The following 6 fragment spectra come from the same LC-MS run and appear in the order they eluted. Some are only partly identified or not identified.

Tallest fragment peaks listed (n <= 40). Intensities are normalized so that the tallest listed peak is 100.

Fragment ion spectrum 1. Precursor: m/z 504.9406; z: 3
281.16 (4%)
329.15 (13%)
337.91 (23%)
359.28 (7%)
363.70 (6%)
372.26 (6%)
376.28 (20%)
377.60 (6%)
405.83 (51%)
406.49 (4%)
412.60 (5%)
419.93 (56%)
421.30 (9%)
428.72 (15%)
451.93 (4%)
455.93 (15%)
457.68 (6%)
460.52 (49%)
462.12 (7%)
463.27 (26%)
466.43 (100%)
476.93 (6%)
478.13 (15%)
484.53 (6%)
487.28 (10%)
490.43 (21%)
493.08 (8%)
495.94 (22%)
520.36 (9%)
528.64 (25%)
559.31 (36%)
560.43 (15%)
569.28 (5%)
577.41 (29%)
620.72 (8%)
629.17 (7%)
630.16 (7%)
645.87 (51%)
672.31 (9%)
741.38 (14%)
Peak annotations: [(337.91, "y4++"), (359.28, "y1-NH3"), (372.26, "y5-H3PO4++"), (376.28, "y1"), (419.93, "b6-H3PO4++ or b5++"), (421.30, "y5++"), (428.72, "y6-H3PO4++"), (463.27, "y2"), (476.93, "b7-H3PO4++"), (478.13, "y6++ or y7-H3PO4++"), (520.36, "b8-H3PO4++"), (559.31, "b3"), (560.43, "b3 13C"), (569.28, "b8++"), (577.41, "y3"), (672.31, "b4"), (741.38, "b5-H3PO4")]
Matches:
* (tmt)-TEVLS(ph)PNSK(tmt) | very high
Mods: a TMT 6/10/11-plex tag on the N-terminus, phosphorylation on S5 and a TMT 6/10/11-plex tag on K9; Intensity explained: 41%; Stretches of unproven order: T1-V3

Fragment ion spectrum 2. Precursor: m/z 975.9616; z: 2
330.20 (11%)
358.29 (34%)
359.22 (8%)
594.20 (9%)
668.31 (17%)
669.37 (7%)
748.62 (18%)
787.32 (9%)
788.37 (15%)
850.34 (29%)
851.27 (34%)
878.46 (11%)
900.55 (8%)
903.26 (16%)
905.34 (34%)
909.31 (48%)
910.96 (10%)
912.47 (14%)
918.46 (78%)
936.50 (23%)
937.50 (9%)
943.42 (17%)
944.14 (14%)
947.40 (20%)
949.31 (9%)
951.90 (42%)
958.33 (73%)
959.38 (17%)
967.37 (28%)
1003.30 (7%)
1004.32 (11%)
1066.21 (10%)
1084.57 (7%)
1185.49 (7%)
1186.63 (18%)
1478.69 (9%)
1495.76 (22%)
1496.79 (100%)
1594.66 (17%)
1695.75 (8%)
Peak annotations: [(330.20, "a1"), (358.29, "b1"), (359.22, "b1 13C"), (668.31, "b5-H2O"), (748.62, "y15-H3PO4++"), (850.34, "y8"), (951.90, "y9"), (967.37, "prec-H2O++"), (1003.30, "b8-H3PO4"), (1084.57, "b8-NH3"), (1478.69, "y14-H2O"), (1495.76, "y15-H3PO4"), (1496.79, "y14")]
Matches:
* (tmt)-QPSGSFS(ph)TPGSATYVR | very low
* (tmt)-QPSGS(ph)FSTPGSATYVR | very low
* (tmt)-QPSGSFST(ph)PGSATYVR | very low
* (tmt)-QPS(ph)GSFSTPGSATYVR | very low
Localization is not certain.

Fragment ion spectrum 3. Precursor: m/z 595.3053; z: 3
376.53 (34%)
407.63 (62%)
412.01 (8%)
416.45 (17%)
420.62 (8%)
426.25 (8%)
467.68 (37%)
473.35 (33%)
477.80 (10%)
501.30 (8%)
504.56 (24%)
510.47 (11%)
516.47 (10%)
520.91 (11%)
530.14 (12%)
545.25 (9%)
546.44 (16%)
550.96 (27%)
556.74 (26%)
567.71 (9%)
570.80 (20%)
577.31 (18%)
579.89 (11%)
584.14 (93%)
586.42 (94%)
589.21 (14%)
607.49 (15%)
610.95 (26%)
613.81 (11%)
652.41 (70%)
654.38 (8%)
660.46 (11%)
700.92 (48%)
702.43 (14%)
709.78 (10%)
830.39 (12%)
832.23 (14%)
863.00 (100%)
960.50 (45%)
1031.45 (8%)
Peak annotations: [(376.53, "y1"), (412.01, "y5-H2O++"), (420.62, "y5++"), (473.35, "y2"), (477.80, "y6++"), (501.30, "b7++"), (607.49, "b9-H3PO4++"), (654.38, "y3"), (702.43, "b4"), (830.39, "b5")]
Matches:
* (tmt)-EVMLQNGET(ph)PK(tmt) | high
Mods: a TMT 6/10/11-plex tag on the N-terminus, phosphorylation on T9 and a TMT 6/10/11-plex tag on K11; Intensity explained: 15%; Stretches of unproven order: E1-L4

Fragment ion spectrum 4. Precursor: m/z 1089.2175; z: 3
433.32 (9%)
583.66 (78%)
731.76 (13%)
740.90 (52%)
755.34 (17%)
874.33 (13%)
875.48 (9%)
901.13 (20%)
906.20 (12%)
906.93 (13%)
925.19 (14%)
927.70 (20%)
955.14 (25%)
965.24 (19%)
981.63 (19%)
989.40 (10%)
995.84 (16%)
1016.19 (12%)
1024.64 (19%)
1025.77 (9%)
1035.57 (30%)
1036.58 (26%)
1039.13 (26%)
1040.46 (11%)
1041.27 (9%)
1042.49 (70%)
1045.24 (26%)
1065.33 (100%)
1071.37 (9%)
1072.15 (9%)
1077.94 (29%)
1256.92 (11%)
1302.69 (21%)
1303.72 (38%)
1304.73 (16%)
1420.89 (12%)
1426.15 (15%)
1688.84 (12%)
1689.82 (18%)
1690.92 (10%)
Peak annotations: [(433.32, "y2"), (583.66, "b7++"), (740.90, "b11-H3PO4++"), (755.34, "b3"), (874.33, "y6"), (875.48, "y6 13C"), (989.40, "y7"), (1065.33, "b17-H2O++"), (1302.69, "y10"), (1688.84, "y14")]
Matches:
* (tmt)-APK(tmt)PPTDGSTS(ph)PTSTPSEDQEALGK(tmt) | low
* (tmt)-APK(tmt)PPTDGSTSPTST(ph)PSEDQEALGK(tmt) | very low
* (tmt)-APK(tmt)PPTDGS(ph)TSPTSTPSEDQEALGK(tmt) | very low
* (tmt)-APK(tmt)PPTDGST(ph)SPTSTPSEDQEALGK(tmt) | very low
Localization is not certain.

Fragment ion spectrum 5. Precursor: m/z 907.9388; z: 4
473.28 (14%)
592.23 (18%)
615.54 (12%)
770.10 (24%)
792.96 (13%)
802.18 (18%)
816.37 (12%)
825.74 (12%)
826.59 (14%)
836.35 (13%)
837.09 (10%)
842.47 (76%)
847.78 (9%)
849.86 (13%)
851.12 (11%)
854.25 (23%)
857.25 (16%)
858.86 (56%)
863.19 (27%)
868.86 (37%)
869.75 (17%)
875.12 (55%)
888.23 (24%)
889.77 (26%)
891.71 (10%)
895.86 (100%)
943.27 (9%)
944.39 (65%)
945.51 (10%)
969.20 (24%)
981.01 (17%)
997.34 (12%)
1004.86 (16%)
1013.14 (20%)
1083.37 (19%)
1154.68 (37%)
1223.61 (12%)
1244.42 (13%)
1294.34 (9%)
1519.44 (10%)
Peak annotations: [(473.28, "y2"), (770.10, "y21+++"), (816.37, "b6"), (826.59, "y15-H3PO4++"), (875.12, "y15++"), (891.71, "b16-H3PO4++"), (895.86, "y24+++"), (944.39, "b7"), (945.51, "b7 13C"), (997.34, "y7"), (1004.86, "y18++"), (1154.68, "b9 or y21++"), (1223.61, "b10-H3PO4"), (1294.34, "y24-H3PO4++ or y23++")]
Matches:
* (tmt)-ELGTGEQPLS(ph)PTTATSPYGGGHALAGQTS(ph)PK(tmt) | low
* (tmt)-ELGTGEQPLSPTTATS(ph)PYGGGHALAGQTS(ph)PK(tmt) | very low
* (tmt)-ELGTGEQPLSPT(ph)TATSPYGGGHALAGQTS(ph)PK(tmt) | very low
* (tmt)-ELGTGEQPLSPTT(ph)ATSPYGGGHALAGQTS(ph)PK(tmt) | very low
Localization is not certain.

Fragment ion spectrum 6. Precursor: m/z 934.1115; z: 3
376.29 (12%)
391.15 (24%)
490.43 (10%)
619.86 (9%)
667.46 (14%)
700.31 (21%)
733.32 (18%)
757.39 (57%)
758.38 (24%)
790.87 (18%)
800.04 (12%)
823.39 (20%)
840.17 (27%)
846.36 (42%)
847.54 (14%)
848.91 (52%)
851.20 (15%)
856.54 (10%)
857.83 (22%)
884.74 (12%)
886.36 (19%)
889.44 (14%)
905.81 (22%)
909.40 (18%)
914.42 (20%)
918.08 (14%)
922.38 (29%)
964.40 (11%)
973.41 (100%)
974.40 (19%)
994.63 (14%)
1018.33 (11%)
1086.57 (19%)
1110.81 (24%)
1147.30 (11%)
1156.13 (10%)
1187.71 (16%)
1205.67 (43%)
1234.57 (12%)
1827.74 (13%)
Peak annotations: [(391.15, "y3"), (667.46, "b12++"), (700.31, "y6"), (733.32, "b5"), (757.39, "y7"), (846.36, "b6"), (847.54, "b6 13C"), (848.91, "b15-H2O++"), (857.83, "b15++"), (886.36, "y8"), (909.40, "b17-H3PO4++"), (914.42, "b16++"), (973.41, "y9"), (974.40, "y9 13C"), (1018.33, "b8"), (1086.57, "y10"), (1156.13, "b21++"), (1187.71, "y11"), (1205.67, "b22++"), (1827.74, "b16")]
Matches:
* (tmt)-SMADVLGDGGNSS(ph)LTISEGPIVSER | low
* (tmt)-SMADVLGDGGNS(ph)SLTISEGPIVSER | very low
Localization is not certain.

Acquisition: The specimen is from Homo sapiens. Nuclear/cytosolic fractionation; LysC/trypsin digestion, TMT labelling and pooling, Fe-NTA phosphopeptide enrichment, high-pH reversed-phase fractionation (6 fractions); nanoLC on Accucore150 C18, Orbitrap Fusion Lumos, SPS-MS3 TMT. Recorded for this sample: strain: HEK293T; material: cells; extract: phosphopeptide enrichment (Fe-NTA); fraction: 5. Peptides were produced with trypsin as the protease. Instrument and fragmentation method: Orbitrap Fusion Lumos, CID. The fragment scans are low resolution (about ±0.5 m/z).